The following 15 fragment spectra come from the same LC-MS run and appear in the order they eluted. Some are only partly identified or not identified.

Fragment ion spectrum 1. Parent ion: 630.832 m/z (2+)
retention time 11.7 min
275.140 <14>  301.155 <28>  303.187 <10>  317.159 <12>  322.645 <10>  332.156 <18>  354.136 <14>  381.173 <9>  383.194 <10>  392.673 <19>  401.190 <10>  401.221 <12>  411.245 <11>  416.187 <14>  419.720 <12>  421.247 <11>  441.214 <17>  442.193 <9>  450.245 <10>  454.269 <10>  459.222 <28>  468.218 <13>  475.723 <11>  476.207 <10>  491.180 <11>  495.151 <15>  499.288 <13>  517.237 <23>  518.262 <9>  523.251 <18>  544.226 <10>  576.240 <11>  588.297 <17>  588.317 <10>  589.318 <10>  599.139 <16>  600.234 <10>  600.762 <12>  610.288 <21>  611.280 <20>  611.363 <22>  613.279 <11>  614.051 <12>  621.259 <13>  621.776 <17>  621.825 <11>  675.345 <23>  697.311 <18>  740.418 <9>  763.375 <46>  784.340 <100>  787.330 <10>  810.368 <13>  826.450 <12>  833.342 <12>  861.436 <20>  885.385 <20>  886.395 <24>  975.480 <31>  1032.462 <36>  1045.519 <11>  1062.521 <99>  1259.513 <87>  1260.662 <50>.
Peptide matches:
1) VVSGGVSSEGVQR (99%)
Mods: none
Formula: C51H89N17O20
Intensity explained: 22%
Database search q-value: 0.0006
Stretches of unproven order: E9-R13
Labelled peaks:
* 499.288 = b6
* 523.251 = y11-NH3 2+
* 588.317 = y5
* 621.825 = p-H2O 2+
* 675.345 = y6
* 861.436 = y8
* 975.480 = y10
* 1062.521 = y11
* 1260.662 = p

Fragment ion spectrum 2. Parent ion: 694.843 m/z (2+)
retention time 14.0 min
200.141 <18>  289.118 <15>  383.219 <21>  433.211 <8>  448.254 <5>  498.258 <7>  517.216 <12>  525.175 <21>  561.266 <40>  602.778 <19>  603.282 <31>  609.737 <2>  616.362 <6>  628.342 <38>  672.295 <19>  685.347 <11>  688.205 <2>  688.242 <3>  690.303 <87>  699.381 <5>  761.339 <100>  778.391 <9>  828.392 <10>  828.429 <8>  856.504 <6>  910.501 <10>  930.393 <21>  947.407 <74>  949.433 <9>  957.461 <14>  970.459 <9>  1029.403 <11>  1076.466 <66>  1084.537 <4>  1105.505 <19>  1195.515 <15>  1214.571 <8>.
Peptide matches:
1) LAKEWAEEQER (99%)
Mods: none
Formula: C60H93N17O21
Intensity explained: 65%
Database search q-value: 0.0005
Stretches of unproven order: L1-A2, Q9-E10
Labelled peaks:
* 561.266 = y4
* 602.778 = y9 2+
* 628.342 = b5
* 672.295 = y5-H2O
* 690.303 = y5
* 699.381 = b6
* 761.339 = y6
* 828.429 = b7
* 930.393 = y7-NH3
* 947.407 = y7
* 957.461 = b8
* 1076.466 = y8
* 1214.571 = b10

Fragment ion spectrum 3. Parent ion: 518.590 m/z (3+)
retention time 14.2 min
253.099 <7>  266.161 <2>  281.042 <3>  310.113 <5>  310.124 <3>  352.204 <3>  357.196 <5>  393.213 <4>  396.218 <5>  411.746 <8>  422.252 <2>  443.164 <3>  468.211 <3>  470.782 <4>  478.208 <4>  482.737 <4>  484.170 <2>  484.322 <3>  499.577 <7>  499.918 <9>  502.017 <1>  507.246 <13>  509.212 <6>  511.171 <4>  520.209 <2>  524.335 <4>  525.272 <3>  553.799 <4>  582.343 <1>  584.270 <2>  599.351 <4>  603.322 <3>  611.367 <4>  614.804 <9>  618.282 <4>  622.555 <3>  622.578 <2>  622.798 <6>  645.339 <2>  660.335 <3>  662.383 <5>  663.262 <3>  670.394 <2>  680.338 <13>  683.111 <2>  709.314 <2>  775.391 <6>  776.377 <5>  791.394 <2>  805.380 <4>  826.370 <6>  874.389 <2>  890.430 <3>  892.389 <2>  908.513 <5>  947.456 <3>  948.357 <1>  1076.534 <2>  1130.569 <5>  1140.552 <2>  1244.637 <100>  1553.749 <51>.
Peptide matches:
1) GHDPALGDEAYRPR (90%)
Mods: none
Formula: C66H100N22O22
Intensity explained: 50%
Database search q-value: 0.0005
Stretches of unproven order: G1-H2, P4-A5, L6-D8, A10-R14
Labelled peaks:
* 310.113 = b3
* 396.218 = y6 2+
* 478.208 = b5
* 645.339 = y5-NH3
* 662.383 = y5
* 680.338 = y12 2+
* 874.389 = b9-H2O
* 892.389 = b9
* 1076.534 = y9
* 1130.569 = y10-NH3
* 1244.637 = y11
* 1553.749 = p

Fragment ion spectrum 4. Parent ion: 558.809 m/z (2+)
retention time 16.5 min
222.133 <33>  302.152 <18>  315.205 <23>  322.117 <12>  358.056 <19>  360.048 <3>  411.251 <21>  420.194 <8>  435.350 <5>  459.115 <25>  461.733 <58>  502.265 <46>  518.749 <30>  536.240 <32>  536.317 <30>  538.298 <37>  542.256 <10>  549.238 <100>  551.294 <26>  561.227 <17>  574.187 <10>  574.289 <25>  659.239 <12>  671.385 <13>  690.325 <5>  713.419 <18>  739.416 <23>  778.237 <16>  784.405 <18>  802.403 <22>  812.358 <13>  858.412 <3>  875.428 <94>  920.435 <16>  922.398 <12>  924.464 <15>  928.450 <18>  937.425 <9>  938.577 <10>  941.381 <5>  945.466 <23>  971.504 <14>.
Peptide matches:
1) IKGMLSGDPAK (90%)
Mods: none
Formula: C48H85N13O15S
Intensity explained: 26%
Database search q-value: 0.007
Stretches of unproven order: G3-L5, S6-D8, P9-K11
Labelled peaks:
* 302.152 = int. GML
* 315.205 = y3
* 502.265 = y10 2+
* 574.289 = y6
* 784.405 = b8-H2O
* 802.403 = b8
* 858.412 = y9-NH3
* 875.428 = y9

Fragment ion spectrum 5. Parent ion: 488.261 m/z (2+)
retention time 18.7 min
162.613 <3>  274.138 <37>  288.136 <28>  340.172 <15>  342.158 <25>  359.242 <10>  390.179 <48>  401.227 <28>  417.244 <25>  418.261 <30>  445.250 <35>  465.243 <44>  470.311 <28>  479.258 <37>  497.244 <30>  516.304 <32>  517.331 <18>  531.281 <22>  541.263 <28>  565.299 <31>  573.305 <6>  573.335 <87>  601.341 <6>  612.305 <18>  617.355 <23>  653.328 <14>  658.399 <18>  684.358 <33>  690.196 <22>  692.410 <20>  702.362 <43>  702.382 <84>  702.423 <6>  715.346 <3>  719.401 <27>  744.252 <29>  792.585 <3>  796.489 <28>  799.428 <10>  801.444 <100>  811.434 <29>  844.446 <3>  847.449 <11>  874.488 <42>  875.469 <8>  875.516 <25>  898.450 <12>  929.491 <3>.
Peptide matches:
1) SSVEGVIER (98%)
Mods: none
Formula: C40H70N12O16
Intensity explained: 39%
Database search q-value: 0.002
Stretches of unproven order: I7-R9
Labelled peaks:
* 274.138 = b3
* 401.227 = y7 2+
* 417.244 = y3
* 479.258 = p-H2O 2+
* 516.304 = y4
* 541.263 = b6-H2O
* 573.335 = y5
* 684.358 = y6-H2O
* 702.382 = y6
* 801.444 = y7

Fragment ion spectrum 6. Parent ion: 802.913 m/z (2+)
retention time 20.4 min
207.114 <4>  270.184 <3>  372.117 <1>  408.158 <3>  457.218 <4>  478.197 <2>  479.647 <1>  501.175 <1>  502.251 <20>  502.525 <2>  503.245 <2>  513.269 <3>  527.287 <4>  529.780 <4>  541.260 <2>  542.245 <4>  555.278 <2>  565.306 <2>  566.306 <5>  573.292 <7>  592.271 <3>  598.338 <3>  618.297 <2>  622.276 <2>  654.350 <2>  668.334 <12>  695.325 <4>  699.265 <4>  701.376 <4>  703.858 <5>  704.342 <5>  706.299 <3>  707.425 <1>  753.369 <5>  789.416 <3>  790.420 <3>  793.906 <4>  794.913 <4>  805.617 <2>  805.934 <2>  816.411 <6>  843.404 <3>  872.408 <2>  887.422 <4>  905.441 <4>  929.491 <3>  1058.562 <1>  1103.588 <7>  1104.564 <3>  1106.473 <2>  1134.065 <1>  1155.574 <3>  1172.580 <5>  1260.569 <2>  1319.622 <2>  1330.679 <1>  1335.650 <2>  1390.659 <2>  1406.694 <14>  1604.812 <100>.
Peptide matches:
1) VVAYDQIDKAPEEK (99%)
Mods: none
Formula: C71H113N17O25
Intensity explained: 66%
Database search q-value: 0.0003
Stretches of unproven order: D5-Q6, P11-K14
Labelled peaks:
* 270.184 = b3
* 478.197 = int. AYDQ
* 502.251 = y4
* 555.278 = y5-H2O
* 573.292 = y5
* 668.334 = y11 2+
* 695.325 = y12-NH3 2+
* 701.376 = y6
* 753.369 = y13 2+
* 789.416 = b7
* 793.906 = p-H2O 2+
* 816.411 = y7
* 887.422 = b8-NH3
* 929.491 = y8
* 1103.588 = b10
* 1155.574 = y10-NH3
* 1172.580 = y10
* 1335.650 = y11
* 1406.694 = y12
* 1604.812 = p

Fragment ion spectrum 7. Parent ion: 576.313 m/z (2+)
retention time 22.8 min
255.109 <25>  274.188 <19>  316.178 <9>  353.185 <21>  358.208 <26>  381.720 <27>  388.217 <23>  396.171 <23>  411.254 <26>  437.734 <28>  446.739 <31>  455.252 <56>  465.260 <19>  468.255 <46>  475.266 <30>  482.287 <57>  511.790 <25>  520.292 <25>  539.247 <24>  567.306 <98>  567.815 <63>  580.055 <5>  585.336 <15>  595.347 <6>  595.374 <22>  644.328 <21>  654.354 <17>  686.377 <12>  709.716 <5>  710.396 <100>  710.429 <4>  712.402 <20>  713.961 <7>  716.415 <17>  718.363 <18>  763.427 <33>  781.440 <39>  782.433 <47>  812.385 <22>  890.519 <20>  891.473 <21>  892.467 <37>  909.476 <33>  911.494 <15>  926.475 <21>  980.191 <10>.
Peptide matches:
1) ELQADLAHVR (99%)
Mods: none
Formula: C49H82N16O16
Intensity explained: 52%
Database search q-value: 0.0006
Stretches of unproven order: V9-R10
Labelled peaks:
* 274.188 = y2
* 353.185 = b3-H2O
* 411.254 = y3
* 446.739 = y8-NH3 2+
* 455.252 = y8 2+
* 465.260 = y4-NH3
* 482.287 = y4
* 511.790 = y9 2+
* 539.247 = b5-H2O
* 567.306 = p-H2O 2+
* 595.374 = y5
* 710.396 = y6
* 763.427 = y7-H2O
* 781.440 = y7
* 891.473 = y8-H2O
* 892.467 = y8-NH3
* 909.476 = y8

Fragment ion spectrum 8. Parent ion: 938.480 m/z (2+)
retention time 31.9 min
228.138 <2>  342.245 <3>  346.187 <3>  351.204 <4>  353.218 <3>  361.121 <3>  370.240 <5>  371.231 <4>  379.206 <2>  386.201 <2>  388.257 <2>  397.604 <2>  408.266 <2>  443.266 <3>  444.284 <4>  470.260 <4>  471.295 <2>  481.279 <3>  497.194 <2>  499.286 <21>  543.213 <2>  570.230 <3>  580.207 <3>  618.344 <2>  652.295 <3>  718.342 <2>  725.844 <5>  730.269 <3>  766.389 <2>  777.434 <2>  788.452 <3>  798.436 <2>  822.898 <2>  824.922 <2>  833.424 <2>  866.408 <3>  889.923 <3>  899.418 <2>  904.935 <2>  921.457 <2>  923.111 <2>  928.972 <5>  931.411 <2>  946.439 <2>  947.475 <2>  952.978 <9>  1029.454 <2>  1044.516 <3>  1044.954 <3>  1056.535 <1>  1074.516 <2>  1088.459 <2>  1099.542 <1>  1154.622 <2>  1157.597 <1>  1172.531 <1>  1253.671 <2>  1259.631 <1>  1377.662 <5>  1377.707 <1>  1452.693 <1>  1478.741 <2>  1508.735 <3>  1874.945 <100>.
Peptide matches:
1) GAKLEPTTADDSLELTSK (60%)
Labelled peaks:
* 353.218 = b4-NH3
* 370.240 = b4
* 471.295 = a5
* 481.279 = b5-H2O
* 499.286 = b5
* 777.434 = y7
* 798.436 = b8
* 1099.542 = b11
* 1377.662 = y13

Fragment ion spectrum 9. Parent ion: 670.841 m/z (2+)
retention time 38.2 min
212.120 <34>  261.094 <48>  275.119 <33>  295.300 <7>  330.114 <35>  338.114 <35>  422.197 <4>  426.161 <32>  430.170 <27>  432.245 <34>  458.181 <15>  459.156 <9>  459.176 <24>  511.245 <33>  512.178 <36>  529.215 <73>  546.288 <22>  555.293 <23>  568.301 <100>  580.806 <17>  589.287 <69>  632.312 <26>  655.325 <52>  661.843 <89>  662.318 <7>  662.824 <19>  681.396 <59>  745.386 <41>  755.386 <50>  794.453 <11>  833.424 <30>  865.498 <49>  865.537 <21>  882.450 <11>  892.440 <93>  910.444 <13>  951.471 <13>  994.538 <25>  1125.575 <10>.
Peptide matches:
1) QSMEALIHHFK (99%)
Mods: none
Formula: C60H93N17O16S
Intensity explained: 53%
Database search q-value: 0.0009
Stretches of unproven order: Q1-S2, H9-K11
Labelled peaks:
* 330.114 = b3-NH3
* 459.156 = b4-NH3
* 529.215 = b5-H2O
* 568.301 = y4
* 589.287 = b10-NH3 2+
* 661.843 = p-H2O 2+
* 662.318 = p-NH3 2+
* 681.396 = y5
* 755.386 = b7-H2O
* 794.453 = y6
* 865.498 = y7
* 882.450 = a8
* 892.440 = b8-H2O
* 910.444 = b8
* 994.538 = y8
* 1125.575 = y9

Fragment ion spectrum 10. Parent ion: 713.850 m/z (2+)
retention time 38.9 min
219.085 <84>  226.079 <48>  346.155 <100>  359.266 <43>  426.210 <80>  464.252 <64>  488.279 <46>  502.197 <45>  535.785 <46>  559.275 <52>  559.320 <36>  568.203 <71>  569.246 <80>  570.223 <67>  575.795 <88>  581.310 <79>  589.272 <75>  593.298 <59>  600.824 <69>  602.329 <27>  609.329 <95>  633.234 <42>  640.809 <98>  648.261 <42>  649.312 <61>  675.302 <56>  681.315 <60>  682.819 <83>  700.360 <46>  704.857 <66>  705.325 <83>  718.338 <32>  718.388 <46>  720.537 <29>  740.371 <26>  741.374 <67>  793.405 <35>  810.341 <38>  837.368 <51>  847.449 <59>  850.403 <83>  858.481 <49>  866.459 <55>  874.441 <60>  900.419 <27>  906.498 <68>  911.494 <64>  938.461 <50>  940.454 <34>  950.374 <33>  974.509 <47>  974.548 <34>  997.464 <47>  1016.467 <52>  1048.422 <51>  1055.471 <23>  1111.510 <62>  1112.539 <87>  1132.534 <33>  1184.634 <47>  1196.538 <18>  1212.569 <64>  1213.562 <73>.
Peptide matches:
1) TITNEQFESMVK (99%)
Mods: none
Formula: C61H99N15O22S
Intensity explained: 20%
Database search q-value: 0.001
Stretches of unproven order: T1-I2, S9-K12
Labelled peaks:
* 426.210 = y7-NH3 2+
* 464.252 = y4
* 559.275 = b5
* 593.298 = y5
* 705.325 = p-NH3 2+
* 740.371 = y6
* 850.403 = y7-H2O
* 997.464 = y8
* 1111.510 = y9
* 1212.569 = y10
* 1213.562 = y10 isotope

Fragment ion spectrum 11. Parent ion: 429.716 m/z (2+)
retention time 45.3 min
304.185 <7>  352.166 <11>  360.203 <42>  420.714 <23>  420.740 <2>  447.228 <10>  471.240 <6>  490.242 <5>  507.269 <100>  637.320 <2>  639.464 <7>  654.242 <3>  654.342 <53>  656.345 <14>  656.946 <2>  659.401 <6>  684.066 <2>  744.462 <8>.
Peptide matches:
1) GFFFGGAR (90%)
Mods: none
Formula: C42H55N11O9
Intensity explained: 78%
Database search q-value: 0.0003
Stretches of unproven order: G1-F2, G5-R8
Labelled peaks:
* 352.166 = b3
* 360.203 = y4
* 420.714 = p-H2O 2+
* 490.242 = y5-NH3
* 507.269 = y5
* 637.320 = y6-NH3
* 654.342 = y6

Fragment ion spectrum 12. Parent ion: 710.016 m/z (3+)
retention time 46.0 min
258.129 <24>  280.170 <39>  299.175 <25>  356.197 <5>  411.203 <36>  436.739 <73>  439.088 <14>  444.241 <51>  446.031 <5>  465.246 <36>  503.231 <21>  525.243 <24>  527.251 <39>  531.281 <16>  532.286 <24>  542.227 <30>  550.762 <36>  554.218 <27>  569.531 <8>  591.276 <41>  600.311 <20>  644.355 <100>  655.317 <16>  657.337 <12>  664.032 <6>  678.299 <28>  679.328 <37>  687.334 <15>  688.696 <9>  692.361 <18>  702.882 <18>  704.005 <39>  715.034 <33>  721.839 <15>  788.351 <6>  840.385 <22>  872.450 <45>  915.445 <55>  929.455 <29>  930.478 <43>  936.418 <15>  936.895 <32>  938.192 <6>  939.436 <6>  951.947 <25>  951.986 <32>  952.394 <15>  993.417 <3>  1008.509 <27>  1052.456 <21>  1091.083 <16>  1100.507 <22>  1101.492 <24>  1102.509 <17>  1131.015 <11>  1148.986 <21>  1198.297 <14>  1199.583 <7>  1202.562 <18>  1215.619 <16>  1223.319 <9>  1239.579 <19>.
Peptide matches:
1) LNAGWEKDADVGPMISPEAK (90%)
Mods: none
Formula: C93H146N24O31S
Intensity explained: 40%
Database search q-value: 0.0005
Stretches of unproven order: L1-A3, W5-D10, P13-M14, P17-K20
Labelled peaks:
* 299.175 = b3
* 356.197 = b4
* 436.739 = y8 2+
* 444.241 = y4
* 465.246 = y9 2+
* 525.243 = b5-NH3
* 531.281 = y5
* 550.762 = b10 2+
* 591.276 = b11-H2O 2+
* 644.355 = y6
* 655.317 = int. PMISPE
* 704.005 = p-H2O 3+
* 872.450 = y8
* 915.445 = y17 2+
* 1100.507 = b10
* 1199.583 = b11
* 1239.579 = b12-NH3

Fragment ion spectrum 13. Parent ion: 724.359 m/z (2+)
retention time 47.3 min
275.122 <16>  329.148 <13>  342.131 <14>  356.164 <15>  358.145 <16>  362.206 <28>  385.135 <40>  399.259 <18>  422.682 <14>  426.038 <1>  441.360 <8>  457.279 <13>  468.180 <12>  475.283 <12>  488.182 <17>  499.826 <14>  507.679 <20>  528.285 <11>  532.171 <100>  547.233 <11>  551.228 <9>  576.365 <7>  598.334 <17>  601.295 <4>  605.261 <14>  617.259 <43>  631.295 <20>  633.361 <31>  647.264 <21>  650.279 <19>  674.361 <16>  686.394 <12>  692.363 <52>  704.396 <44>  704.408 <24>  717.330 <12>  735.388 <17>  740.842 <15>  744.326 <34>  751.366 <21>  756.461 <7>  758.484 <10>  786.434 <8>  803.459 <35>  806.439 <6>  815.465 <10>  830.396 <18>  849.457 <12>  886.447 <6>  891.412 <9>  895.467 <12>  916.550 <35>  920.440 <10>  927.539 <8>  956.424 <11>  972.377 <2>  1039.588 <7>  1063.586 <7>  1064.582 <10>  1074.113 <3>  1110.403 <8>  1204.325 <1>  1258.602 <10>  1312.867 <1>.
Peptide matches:
1) [-17.0265]-QSDAM[+15.9949]IVAGTLTNK (99%)
Mods: cyclisation to pyroglutamate on the N-terminus and oxidation on M5
Formula: C60H102N16O23S
Intensity explained: 44%
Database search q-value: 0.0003
Stretches of unproven order: Q1-A4, G9-T10, T12-K14
Labelled peaks:
* 362.206 = y3
* 385.135 = b4
* 457.279 = y4-H2O
* 475.283 = y4
* 532.171 = b5
* 633.361 = y6
* 686.394 = y7-H2O
* 692.363 = p-CH4SO 2+
* 704.396 = y7
* 744.326 = b7
* 751.366 = b8-CH4SO
* 786.434 = y8-NH3
* 803.459 = y8
* 916.550 = y9
* 1063.586 = y10

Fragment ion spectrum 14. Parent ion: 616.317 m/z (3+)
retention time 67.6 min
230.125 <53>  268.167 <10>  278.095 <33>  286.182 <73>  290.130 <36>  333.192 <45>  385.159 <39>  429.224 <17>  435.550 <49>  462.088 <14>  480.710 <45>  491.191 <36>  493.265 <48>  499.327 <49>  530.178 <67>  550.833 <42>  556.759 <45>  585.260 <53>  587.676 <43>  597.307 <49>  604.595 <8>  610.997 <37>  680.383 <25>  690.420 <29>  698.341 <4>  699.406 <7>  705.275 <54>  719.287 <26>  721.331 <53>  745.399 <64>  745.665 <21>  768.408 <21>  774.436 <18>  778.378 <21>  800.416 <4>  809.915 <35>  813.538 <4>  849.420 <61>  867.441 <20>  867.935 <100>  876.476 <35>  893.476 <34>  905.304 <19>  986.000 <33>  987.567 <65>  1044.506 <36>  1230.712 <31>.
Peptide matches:
1) LDEMEELLTGNRIWK (90%)
Mods: none
Formula: C81H131N21O26S
Intensity explained: 16%
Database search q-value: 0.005
Stretches of unproven order: M4-E6, L8-I13, W14-K15
Labelled peaks:
* 333.192 = y2
* 550.833 = y9 2+
* 699.406 = y5-NH3
* 745.399 = y12 2+
* 809.915 = y13 2+
* 867.441 = y14 2+
* 987.567 = y8

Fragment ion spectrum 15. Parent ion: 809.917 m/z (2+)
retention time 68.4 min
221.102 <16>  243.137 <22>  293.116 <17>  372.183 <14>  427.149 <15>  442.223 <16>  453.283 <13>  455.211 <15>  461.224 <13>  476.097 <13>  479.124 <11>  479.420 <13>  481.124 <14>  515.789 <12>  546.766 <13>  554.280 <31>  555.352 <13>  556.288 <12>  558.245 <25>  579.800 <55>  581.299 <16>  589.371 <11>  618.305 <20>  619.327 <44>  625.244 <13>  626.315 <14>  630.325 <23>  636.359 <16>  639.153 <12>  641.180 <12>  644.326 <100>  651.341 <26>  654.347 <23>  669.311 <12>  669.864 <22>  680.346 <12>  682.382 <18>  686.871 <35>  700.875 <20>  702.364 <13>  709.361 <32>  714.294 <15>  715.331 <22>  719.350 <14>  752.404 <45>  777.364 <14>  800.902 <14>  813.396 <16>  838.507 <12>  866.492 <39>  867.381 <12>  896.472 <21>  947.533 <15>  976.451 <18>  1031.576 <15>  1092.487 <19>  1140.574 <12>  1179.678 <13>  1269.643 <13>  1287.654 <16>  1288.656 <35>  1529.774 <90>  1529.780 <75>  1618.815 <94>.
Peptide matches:
1) VPEDLKAIYEELEA (95%)
Mods: none
Formula: C73H115N15O26
Intensity explained: 39%
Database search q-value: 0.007
Stretches of unproven order: V1-L5, A7-I8, Y9-E10
Labelled peaks:
* 455.211 = int. PEDL
* 461.224 = y4
* 554.280 = b5
* 579.800 = b10 2+
* 581.299 = y10-NH3 2+
* 644.326 = b11 2+
* 654.347 = int. PEDLKA
* 682.382 = b6
* 700.875 = b12 2+
* 800.902 = p-H2O 2+
* 838.507 = a8
* 866.492 = b8
* 1140.574 = b10-H2O
* 1269.643 = b11-H2O
* 1287.654 = b11
* 1529.774 = b13
* 1618.815 = p

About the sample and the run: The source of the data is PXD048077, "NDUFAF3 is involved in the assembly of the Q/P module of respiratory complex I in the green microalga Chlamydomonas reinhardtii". Species sampled: Chlamydomonas reinhardtii. Sample details: material: purified mitochondria; extract: immunoprecipitation eluate. The proteins were cleaved with trypsin. The mass spectrometer used for acquisition was Q Exactive.